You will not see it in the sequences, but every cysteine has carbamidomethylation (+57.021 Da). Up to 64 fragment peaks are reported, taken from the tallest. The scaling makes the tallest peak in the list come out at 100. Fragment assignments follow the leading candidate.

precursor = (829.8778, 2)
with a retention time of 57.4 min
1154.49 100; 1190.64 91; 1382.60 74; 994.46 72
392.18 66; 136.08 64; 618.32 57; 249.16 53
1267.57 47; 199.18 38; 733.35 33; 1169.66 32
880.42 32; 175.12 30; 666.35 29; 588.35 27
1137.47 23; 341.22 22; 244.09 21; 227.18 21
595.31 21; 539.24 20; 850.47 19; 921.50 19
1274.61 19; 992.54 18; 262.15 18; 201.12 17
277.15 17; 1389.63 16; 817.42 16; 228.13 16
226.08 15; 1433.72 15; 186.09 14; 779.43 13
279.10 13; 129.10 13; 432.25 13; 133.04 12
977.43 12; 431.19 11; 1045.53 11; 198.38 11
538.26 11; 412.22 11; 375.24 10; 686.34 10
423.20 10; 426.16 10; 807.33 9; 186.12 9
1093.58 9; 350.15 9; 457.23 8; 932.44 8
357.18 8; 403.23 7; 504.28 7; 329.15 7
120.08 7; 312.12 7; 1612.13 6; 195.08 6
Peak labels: 175.12 y1+ +R, 262.15 y2+ +S, 375.24 y3+ +I, 504.28 y4+ +E, 618.32 y5+ +N, 733.35 y6+ +D, 880.42 y7+ +F, 994.46 y8+ +N, 1154.49 y9+ +C, 1267.57 y10+ +L, 1382.60 y11+ +D, 277.15 b2+ +IY, 392.18 b3+ +D, 977.43 y8-NH3+, 1137.47 b9-H2O+, 249.16 a2+, 201.12 int. IS, 226.08 int. NE-H2O, 244.09 int. NE, 279.10 int. YD, 357.18 int. NEI, 120.08 imm(F), 133.04 imm(C(cam)), 136.08 imm(Y)
Assignment: IYDLCNFDNEISR
Match confidence: 99%
Could also be: n/a
Elemental formula: C71H107N19O25S
Theoretical neutral mass: 1657.7406 Da
Share of listed intensity explained: 55%
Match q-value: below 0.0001
Source protein: Sec24-related C, d (G4VKC5)
Location: 904-916
Taxon: Schistosoma mansoni
Precursor neutral mass: 1657.741 Da

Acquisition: Sample organism: Schistosoma mansoni. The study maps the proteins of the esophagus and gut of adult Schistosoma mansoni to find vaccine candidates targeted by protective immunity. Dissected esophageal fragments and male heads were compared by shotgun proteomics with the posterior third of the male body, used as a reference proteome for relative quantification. Sample details: material: esophageal fragment; time: adult, 45 days after mouse infection. Peptides were generated by digestion with trypsin.